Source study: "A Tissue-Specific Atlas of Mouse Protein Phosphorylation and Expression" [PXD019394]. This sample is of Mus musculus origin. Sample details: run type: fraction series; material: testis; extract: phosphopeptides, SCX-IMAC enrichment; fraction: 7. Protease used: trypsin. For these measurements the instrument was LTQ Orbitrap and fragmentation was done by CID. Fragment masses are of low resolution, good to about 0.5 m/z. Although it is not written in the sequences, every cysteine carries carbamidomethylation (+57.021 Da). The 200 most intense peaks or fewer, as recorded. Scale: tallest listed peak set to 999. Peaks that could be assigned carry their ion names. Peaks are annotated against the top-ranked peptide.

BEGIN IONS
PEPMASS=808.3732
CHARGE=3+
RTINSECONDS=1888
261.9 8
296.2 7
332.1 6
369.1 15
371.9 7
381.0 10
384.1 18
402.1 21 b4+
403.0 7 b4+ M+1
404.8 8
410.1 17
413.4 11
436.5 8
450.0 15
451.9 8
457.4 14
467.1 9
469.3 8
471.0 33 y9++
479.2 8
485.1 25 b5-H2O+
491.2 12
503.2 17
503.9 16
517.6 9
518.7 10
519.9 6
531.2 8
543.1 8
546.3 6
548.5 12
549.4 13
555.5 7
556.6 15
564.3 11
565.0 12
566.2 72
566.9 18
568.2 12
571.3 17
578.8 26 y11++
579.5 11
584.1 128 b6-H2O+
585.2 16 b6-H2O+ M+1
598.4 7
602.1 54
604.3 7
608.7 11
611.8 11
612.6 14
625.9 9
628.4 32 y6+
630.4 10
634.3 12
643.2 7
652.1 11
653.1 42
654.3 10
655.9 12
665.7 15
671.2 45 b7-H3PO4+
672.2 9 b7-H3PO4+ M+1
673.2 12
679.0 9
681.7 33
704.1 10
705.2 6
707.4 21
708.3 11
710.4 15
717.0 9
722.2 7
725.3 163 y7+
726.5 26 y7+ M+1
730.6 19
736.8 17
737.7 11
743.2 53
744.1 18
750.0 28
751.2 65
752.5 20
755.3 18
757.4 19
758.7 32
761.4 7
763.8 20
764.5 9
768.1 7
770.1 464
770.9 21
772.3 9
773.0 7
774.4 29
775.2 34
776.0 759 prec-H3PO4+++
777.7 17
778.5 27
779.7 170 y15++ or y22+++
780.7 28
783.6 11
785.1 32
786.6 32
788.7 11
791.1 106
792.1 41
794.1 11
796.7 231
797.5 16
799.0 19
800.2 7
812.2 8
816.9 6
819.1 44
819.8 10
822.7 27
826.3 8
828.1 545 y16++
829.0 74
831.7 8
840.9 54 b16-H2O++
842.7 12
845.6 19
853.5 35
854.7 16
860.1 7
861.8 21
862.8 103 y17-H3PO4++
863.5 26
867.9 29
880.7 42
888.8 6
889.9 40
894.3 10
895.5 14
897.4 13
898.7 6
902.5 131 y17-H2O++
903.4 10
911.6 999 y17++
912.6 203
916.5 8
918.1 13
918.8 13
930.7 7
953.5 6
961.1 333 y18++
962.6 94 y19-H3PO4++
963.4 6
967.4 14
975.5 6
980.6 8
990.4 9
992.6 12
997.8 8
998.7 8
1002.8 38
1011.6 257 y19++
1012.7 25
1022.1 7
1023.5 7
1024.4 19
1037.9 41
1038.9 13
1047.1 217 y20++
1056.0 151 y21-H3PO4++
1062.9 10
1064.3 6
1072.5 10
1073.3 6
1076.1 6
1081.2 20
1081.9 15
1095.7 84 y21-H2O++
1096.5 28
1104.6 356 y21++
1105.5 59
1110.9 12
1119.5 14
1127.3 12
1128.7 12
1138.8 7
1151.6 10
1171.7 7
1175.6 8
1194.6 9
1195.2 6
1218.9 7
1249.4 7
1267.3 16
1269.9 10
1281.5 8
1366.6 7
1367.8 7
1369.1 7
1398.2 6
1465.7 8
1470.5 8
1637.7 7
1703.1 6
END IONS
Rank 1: SQDATVS[+79.9663]PGSEQSEKSPGPIVSR
Probability: 90%
Lower-ranked matches: SQDATVSPGS[+79.9663]EQSEKSPGPIVSR - 5%
Too few site-determining ions to place the modification firmly.
Precursor error: -1.5 ppm; Share of listed intensity explained: 57%; Backbone bonds with an ion: 10 of 22; Protein match: Zinc finger C3HC-type protein 1 (Zc3hc1, Q80YV2); Protein positions: 328-350; Taxon: Mus musculus; Precursor neutral mass: 2422.098 Da